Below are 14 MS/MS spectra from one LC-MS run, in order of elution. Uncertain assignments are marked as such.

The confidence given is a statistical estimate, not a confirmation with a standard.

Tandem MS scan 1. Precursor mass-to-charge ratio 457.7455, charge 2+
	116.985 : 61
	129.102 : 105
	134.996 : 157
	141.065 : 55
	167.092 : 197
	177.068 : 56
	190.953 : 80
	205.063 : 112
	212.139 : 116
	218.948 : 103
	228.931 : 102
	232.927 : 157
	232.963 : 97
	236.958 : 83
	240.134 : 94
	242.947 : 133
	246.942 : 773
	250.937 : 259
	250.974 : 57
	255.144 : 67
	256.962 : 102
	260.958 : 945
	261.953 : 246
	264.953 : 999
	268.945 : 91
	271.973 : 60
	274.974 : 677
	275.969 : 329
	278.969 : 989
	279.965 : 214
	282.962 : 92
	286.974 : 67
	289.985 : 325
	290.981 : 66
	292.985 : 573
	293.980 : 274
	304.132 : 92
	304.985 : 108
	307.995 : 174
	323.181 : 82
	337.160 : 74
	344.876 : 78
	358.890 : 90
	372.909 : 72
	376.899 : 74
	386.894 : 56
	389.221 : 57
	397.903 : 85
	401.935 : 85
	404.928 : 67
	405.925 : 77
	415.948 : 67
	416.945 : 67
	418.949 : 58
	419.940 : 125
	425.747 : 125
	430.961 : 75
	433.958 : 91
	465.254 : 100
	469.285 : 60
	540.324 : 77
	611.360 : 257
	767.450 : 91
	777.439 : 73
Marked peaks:
469.285,y3+
540.324,y4+
611.360,y5+
767.450,y7+
205.063,b2+
304.132,b3+
129.102,y1-H2O+
141.065,b2-CH4SO+
240.134,b3-CH4SO+
177.068,a2+
425.747,p-CH4SO++
Candidate: M(ox)GVAAH(cam)KK (35%)

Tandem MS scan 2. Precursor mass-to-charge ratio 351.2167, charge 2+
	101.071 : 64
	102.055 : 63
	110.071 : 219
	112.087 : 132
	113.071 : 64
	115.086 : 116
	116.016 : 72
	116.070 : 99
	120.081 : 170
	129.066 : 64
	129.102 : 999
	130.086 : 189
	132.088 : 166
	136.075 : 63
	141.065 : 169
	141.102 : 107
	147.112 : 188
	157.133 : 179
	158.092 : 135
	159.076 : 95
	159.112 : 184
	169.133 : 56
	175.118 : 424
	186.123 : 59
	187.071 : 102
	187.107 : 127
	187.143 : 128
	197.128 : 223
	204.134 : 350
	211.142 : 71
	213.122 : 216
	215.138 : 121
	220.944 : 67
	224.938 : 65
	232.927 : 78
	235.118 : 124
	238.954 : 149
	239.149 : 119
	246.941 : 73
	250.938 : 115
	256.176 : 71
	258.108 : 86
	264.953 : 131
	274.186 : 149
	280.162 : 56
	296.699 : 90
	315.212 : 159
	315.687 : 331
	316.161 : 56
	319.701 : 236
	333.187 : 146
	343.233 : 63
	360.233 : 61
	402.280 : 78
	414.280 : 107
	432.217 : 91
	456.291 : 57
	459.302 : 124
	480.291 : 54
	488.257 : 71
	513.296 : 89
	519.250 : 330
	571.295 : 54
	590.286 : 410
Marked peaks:
147.112,y1+
204.134,y2+
186.123,b2+
129.102,y1-H2O+
130.086,y1-NH3+
187.107,y2-NH3+
480.291,b5-H2O+
Candidate: KGSPKGK (25%); else (cam)-KAAAVGK (10%)
The evidence is split between these peptides.

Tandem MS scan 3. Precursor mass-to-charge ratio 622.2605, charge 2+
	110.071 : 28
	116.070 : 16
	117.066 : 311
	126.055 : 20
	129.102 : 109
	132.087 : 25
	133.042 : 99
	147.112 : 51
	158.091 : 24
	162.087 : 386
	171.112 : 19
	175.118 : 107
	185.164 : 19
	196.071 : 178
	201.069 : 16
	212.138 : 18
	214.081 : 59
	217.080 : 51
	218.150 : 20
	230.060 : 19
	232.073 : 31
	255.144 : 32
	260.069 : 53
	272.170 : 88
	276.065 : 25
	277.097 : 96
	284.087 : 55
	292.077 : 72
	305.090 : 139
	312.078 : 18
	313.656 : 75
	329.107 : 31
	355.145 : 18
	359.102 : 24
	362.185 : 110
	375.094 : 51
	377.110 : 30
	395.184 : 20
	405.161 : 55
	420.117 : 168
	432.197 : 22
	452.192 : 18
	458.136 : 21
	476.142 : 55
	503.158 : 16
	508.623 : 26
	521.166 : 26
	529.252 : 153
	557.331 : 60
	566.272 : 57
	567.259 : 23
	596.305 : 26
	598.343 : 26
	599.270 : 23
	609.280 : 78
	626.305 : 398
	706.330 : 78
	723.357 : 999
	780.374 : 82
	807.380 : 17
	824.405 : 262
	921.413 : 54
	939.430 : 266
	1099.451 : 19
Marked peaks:
175.118,y1+
272.170,y2+
432.197,y3+
529.252,y4+
626.305,y5+
313.656,y5++
723.357,y6+
362.185,y6++
824.405,y7+
939.430,y8+
1099.451,y9+
305.090,b2+
420.117,b3+
521.166,b4+
158.091,y1-NH3+
255.144,y2-NH3+
609.280,y5-NH3+
706.330,y6-NH3+
807.380,y7-NH3+
921.413,y8-H2O+
503.158,b4-H2O+
117.066,a1+
277.097,a2+
217.080,internal-DT
276.065,internal-C(cam)D
359.102,internal-C(cam)DT-H2O
377.110,internal-C(cam)DT
452.192,internal-PPPC(cam)
133.042,imm(C(cam))
Candidate: (cam)-SC(cam)DTPPPC(cam)PR (90%)

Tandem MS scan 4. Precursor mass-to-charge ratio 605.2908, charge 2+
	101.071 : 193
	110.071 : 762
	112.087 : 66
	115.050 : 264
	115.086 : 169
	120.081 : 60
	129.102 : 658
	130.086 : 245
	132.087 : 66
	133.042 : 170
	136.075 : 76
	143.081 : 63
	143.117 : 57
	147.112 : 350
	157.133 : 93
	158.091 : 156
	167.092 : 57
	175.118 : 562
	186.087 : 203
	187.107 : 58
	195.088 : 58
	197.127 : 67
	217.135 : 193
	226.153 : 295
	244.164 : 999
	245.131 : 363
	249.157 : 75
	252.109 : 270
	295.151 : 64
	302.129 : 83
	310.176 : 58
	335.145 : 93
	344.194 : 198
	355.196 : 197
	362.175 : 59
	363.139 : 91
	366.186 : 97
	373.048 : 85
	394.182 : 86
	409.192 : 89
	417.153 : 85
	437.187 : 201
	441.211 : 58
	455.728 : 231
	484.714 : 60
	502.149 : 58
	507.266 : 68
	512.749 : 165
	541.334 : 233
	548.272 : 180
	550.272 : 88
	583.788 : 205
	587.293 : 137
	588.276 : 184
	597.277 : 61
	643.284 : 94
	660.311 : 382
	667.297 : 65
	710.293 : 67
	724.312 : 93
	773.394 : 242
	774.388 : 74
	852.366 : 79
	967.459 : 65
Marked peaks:
147.112,y1+
244.164,y2+
660.311,y5+
773.394,y6+
455.728,y7++
967.459,y8+
512.749,y9++
548.272,y10++
115.050,b1+
186.087,b2+
437.187,b5+
550.272,b6+
710.293,b7+
129.102,y1-H2O+
130.086,y1-NH3+
226.153,y2-H2O+
355.196,y3-NH3+
643.284,y5-NH3+
158.091,a2+
409.192,a5+
167.092,internal-GH-CO
195.088,internal-GH
252.109,internal-GGH
417.153,internal-C(cam)QQ
101.071,imm(Q)
110.071,imm(H)
133.042,imm(C(cam))
Candidate: (carb)-AAGGHLC(cam)QQPK (90%)

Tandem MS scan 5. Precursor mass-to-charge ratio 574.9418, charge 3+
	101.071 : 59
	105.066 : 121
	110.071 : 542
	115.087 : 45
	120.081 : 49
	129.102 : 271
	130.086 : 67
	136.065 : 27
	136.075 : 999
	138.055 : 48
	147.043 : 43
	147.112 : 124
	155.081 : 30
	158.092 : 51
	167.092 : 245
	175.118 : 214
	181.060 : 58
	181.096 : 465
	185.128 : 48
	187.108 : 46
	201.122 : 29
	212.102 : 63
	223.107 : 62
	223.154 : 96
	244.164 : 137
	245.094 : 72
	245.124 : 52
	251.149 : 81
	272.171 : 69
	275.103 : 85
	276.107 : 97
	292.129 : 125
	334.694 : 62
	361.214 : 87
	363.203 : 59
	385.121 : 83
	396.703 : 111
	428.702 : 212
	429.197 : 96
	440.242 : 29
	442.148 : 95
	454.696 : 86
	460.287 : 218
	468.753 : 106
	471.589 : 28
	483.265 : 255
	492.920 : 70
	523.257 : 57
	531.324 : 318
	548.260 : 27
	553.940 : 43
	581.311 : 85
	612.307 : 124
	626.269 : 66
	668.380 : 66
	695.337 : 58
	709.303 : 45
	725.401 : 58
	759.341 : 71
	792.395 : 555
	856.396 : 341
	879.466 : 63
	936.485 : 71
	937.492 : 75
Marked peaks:
175.118,y1+
361.214,y3+
460.287,y4+
531.324,y5+
668.380,y6+
334.694,y6++
440.242,y8++
442.148,b3+
626.269,b5+
158.092,y1-NH3+
245.124,y2-NH3+
709.303,b6-CH4SO+
110.071,imm(H)
Candidate: SC(cam)H(cam)LAM(ox)APNHAVVSR (45%); else (cam)-SC(cam)HLAM(ox)APNHAVVSR (25%)
The peaks do not settle the modification site.

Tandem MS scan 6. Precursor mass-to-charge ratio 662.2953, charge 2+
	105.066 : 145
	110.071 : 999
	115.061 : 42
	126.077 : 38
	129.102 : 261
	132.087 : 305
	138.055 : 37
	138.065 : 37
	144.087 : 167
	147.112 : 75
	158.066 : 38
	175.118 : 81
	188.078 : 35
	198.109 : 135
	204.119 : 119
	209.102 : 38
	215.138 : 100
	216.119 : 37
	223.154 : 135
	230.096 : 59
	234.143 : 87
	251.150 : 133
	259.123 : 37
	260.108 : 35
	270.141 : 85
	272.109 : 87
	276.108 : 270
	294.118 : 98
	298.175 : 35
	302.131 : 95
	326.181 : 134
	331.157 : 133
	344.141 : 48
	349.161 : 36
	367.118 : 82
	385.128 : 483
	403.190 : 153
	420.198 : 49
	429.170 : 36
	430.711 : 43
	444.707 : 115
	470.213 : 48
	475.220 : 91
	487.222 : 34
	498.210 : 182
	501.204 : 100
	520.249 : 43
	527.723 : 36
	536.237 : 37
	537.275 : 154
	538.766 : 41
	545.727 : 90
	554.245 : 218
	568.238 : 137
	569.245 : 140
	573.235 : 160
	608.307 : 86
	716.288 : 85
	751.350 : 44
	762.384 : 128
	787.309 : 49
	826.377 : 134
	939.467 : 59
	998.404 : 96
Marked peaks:
326.181,y3+
537.275,y5+
608.307,y6+
826.377,y8+
939.467,y9+
538.766,y10++
385.128,b3+
498.210,b4+
569.245,b5+
716.288,b6+
787.309,b7+
998.404,b9+
568.238,b10++
520.249,y5-NH3+
762.384,y8-CH4SO+
367.118,b3-H2O+
470.213,a4+
349.161,internal-PNH
420.198,internal-APNH
110.071,imm(H)
Candidate: SC(cam)HLAM(ox)APNHAV (99%)

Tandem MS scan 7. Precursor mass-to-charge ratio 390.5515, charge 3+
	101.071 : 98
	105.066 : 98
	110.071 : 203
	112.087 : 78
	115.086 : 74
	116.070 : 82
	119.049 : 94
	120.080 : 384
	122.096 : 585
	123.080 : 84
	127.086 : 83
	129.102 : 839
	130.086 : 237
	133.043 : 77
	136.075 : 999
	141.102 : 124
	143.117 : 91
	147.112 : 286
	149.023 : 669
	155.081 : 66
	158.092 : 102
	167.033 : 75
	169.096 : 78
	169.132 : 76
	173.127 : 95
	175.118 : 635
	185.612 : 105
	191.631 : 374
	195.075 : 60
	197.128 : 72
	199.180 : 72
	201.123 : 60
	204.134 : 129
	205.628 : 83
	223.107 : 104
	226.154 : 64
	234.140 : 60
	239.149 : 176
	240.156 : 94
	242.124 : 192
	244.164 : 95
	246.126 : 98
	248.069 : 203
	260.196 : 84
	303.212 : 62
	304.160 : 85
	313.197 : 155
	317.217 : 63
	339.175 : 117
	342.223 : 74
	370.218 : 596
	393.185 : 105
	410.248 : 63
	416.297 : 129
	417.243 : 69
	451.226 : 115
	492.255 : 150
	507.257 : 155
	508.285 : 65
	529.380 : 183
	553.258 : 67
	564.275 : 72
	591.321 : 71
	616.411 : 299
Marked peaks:
147.112,y1+
260.196,y2+
507.257,y4+
313.197,b2+
370.218,b3+
185.612,b3++
234.140,b4++
130.086,y1-NH3+
129.102,a1+
342.223,a3+
112.087,imm(R-NH3)
133.043,imm(C(cam))
Candidate: (cam)-VRGPPVSC(cam)IK (60%)

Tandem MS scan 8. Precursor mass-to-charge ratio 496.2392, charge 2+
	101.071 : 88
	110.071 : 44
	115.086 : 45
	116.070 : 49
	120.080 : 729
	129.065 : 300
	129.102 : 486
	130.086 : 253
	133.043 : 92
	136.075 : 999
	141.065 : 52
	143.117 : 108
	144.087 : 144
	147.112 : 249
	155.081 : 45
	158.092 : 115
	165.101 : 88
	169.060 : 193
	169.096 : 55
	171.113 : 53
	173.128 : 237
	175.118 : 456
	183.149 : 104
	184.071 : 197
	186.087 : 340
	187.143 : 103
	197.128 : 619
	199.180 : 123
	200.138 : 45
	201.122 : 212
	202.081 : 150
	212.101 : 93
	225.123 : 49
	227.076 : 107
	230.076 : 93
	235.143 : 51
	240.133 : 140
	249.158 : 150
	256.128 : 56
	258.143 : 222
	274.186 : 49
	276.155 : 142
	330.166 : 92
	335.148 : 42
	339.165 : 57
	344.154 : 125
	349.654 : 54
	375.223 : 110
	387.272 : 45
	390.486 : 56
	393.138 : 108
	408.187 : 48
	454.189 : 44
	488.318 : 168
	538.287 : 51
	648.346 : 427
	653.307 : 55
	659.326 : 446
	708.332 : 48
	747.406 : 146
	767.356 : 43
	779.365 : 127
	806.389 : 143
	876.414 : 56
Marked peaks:
147.112,y1+
276.155,y2+
375.223,y3+
538.287,y4+
653.307,y5+
767.356,y6+
225.123,b2+
339.165,b3+
454.189,b4+
129.102,y1-H2O+
130.086,y1-NH3+
258.143,y2-H2O+
197.128,a2+
393.138,internal-NDY
136.075,imm(Y)
Candidate: Q(-nh3)INDYVEK (60%); else QIN(-nh3)DYVEK (10%)
The peaks do not settle the modification site.

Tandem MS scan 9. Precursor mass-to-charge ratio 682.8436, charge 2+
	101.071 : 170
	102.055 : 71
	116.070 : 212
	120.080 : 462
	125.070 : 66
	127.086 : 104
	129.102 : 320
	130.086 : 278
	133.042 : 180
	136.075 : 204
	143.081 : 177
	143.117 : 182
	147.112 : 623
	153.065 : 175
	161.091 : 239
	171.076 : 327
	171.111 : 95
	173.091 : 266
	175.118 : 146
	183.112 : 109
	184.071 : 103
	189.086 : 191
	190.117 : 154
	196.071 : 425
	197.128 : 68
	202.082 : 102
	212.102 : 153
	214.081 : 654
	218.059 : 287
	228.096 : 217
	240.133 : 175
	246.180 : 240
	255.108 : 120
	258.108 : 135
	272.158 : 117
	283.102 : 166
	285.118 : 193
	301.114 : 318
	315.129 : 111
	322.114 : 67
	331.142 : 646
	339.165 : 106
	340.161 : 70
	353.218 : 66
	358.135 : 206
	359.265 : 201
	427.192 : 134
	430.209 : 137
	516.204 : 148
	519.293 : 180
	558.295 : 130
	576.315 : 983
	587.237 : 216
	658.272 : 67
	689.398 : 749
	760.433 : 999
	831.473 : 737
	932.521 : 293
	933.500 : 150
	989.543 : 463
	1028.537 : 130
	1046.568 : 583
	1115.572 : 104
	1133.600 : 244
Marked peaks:
147.112,y1+
246.180,y2+
359.265,y3+
519.293,y4+
576.315,y5+
689.398,y6+
760.433,y7+
831.473,y8+
932.521,y9+
989.543,y10+
1046.568,y11+
1133.600,y12+
129.102,y1-H2O+
130.086,y1-NH3+
1115.572,y12-H2O+
558.295,y12-H2O++
214.081,b2-H2O+
301.114,b3-H2O+
358.135,b4-H2O+
516.204,b6-H2O+
587.237,b7-H2O+
658.272,b8-H2O+
143.081,internal-AA
143.117,internal-LG-CO
161.091,internal-TS-CO
171.076,internal-TS-H2O
171.111,internal-LG
173.091,internal-TA
184.071,internal-SGG-H2O
189.086,internal-TS
202.082,internal-SGG
218.059,internal-GC(cam)
331.142,internal-LGC(cam)
430.209,internal-GC(cam)LV
133.042,imm(C(cam))
Candidate: (carb)-STSGGTAALGC(cam)LVK (85%)

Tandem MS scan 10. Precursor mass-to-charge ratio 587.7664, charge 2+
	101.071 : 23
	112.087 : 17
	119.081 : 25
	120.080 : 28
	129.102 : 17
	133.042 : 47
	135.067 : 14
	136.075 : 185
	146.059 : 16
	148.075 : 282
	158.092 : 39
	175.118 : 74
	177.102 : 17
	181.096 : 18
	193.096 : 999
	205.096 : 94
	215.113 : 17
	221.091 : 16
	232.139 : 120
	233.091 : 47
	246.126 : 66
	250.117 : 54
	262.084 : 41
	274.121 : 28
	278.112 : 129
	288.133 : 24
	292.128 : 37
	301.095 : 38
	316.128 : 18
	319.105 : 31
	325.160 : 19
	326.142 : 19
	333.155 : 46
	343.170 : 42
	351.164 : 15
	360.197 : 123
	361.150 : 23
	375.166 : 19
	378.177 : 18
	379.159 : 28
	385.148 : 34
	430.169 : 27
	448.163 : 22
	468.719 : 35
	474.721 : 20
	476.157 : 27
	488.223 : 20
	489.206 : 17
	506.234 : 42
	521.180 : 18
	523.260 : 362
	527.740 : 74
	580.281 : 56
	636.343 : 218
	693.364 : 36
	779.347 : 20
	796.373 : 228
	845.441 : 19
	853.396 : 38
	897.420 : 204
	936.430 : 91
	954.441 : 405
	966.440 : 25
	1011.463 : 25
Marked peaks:
175.118,y1+
232.139,y2+
360.197,y3+
523.260,y4+
636.343,y5+
796.373,y6+
897.420,y7+
954.441,y8+
221.091,b1+
278.112,b2+
379.159,b3+
158.092,y1-NH3+
215.113,y2-NH3+
343.170,y3-NH3+
506.234,y4-NH3+
779.347,y6-NH3+
936.430,y8-H2O+
468.719,y8-H2O++
361.150,b3-H2O+
521.180,b4-H2O+
193.096,a1+
250.117,a2+
351.164,a3+
246.126,internal-C(cam)I-CO
262.084,internal-TC(cam)
274.121,internal-C(cam)I
292.128,internal-YQ
301.095,internal-GTC(cam)-H2O
319.105,internal-GTC(cam)
375.166,internal-TC(cam)I
101.071,imm(Q)
112.087,imm(R-NH3)
133.042,imm(C(cam))
136.075,imm(Y)
Candidate: (cam)-YGTC(cam)IYQGR (85%)

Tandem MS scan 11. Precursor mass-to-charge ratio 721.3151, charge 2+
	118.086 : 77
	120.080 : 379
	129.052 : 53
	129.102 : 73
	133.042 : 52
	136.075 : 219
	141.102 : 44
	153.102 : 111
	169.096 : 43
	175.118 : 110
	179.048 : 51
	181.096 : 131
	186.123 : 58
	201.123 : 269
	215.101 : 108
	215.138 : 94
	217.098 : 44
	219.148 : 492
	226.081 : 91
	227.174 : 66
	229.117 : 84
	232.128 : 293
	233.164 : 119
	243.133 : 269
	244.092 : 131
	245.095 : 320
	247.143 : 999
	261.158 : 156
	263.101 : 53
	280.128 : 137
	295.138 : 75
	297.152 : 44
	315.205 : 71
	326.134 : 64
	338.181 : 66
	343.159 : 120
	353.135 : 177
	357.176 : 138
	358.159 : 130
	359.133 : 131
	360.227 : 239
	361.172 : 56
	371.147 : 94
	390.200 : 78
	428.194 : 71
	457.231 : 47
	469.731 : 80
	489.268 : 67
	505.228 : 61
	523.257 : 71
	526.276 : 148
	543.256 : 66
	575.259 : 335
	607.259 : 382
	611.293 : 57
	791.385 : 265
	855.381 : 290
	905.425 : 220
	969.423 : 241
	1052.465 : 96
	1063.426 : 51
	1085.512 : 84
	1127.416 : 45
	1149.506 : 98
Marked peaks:
175.118,y1+
338.181,y2+
611.293,y4+
855.381,y6+
428.194,y6++
969.423,y7+
607.259,y9++
229.117,b2+
791.385,y6-CH4SO+
905.425,y7-CH4SO+
1052.465,y8-CH4SO+
1149.506,y9-CH4SO+
575.259,y9-CH4SO++
201.123,a2+
133.042,imm(C(cam))
136.075,imm(Y)
Candidate: DIPM(ox)NPM(ox)C(cam)IYR (70%)

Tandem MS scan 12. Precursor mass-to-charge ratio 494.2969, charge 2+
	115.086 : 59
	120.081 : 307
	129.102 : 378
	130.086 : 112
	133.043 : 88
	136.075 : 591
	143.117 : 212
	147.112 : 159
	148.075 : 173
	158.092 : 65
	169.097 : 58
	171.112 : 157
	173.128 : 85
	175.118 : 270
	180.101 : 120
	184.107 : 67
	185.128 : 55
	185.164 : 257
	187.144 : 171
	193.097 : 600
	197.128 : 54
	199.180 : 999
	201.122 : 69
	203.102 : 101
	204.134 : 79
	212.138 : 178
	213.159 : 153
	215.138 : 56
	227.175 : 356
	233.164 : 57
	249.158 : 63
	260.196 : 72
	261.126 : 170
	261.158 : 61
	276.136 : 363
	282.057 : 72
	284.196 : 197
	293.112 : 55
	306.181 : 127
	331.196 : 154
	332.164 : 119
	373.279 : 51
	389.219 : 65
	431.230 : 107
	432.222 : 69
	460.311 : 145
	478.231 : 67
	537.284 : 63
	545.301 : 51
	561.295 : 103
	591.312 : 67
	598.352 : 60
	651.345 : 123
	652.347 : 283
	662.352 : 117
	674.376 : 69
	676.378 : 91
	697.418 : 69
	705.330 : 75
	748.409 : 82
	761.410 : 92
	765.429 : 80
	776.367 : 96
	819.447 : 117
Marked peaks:
203.102,y2+
331.196,y3+
478.231,y4+
591.312,y5+
662.352,y6+
227.175,b2+
598.352,y6-CH4SO+
697.418,y7-CH4SO+
199.180,a2+
284.196,internal-IVA
332.164,internal-ALM(ox)
389.219,internal-LM(ox)K
431.230,internal-VALM(ox)
Candidate: LIVALM(ox)KPS (90%)

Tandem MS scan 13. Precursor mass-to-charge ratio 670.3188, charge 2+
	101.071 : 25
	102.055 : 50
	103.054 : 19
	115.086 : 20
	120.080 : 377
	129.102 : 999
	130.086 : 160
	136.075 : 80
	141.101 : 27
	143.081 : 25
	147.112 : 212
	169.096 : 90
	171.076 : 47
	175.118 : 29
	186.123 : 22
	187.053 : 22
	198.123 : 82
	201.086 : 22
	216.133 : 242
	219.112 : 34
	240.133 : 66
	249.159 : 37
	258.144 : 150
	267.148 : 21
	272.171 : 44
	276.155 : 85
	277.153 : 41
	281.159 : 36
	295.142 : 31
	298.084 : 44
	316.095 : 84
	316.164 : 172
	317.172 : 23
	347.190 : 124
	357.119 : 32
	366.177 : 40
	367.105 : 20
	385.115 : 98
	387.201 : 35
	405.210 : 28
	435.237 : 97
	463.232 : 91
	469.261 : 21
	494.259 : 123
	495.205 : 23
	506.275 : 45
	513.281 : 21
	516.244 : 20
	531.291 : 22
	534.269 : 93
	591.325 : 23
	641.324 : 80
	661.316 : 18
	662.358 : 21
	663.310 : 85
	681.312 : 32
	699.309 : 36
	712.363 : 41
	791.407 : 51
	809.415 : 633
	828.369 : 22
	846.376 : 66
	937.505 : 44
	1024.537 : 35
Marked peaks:
147.112,y1+
276.155,y2+
347.190,y3+
494.259,y4+
641.324,y5+
712.363,y6+
809.415,y7+
405.210,y7++
937.505,y8+
469.261,y8++
1024.537,y9+
316.095,b3+
699.309,b7+
846.376,b8+
129.102,y1-H2O+
130.086,y1-NH3+
258.144,y2-H2O+
791.407,y7-H2O+
298.084,b3-H2O+
385.115,b4-H2O+
828.369,b8-H2O+
187.053,a2+
661.316,p-H2O++
141.101,internal-PA-CO
169.096,internal-PA
198.123,internal-SK-H2O
201.086,internal-AE
216.133,internal-SK
219.112,internal-AF
267.148,internal-FF-CO
295.142,internal-FF
316.164,internal-PAF
366.177,internal-AFF
463.232,internal-PAFF
534.269,internal-PAFFA
663.310,internal-PAFFAE
102.055,imm(E)
120.080,imm(F)
Candidate: C(pyrocam)ATSKPAFFAEK (70%)

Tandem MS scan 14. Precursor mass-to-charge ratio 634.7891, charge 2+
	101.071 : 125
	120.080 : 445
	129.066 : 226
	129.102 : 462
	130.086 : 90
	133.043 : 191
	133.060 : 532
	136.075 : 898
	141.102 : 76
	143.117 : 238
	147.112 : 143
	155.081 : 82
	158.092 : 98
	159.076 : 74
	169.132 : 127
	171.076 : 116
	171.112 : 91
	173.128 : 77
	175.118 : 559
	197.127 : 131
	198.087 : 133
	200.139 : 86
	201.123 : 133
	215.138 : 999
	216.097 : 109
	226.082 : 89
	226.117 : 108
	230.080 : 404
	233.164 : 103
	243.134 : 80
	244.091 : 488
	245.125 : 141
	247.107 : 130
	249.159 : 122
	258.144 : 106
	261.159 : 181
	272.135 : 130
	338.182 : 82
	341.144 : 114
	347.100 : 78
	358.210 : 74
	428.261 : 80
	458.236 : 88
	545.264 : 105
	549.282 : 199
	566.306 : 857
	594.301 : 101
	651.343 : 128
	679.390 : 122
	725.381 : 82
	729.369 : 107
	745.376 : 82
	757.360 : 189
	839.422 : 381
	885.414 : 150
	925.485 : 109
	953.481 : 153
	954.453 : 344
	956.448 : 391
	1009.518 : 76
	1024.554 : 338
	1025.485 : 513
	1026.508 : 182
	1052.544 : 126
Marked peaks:
175.118,y1+
566.306,y4+
679.390,y5+
839.422,y6+
954.453,y7+
1025.485,y8+
244.091,b2+
158.092,y1-NH3+
549.282,y4-NH3+
226.082,b2-H2O+
216.097,a2+
347.100,internal-ADC(cam)
358.210,internal-IPF
101.071,imm(Q)
120.080,imm(F)
133.043,imm(C(cam))
Candidate: N(deam)QADC(cam)IPFFR (60%); else NQ(deam)ADC(cam)IPFFR (35%)
The peaks do not settle the modification site.

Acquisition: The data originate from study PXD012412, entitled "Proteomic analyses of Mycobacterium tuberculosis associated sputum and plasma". The study covers Mycobacterium tuberculosis and Homo sapiens. Proteins digested by filter-aided sample preparation (FASP) with trypsin; shotgun LC-MS/MS on an Ultimate 3000 nano-LC coupled to a Q Exactive mass spectrometer, data-dependent acquisition. Sample conditions: extract: FASP tryptic digest. Peptides were produced with trypsin as the protease. The spectra come from Q Exactive, and fragmentation was by HCD.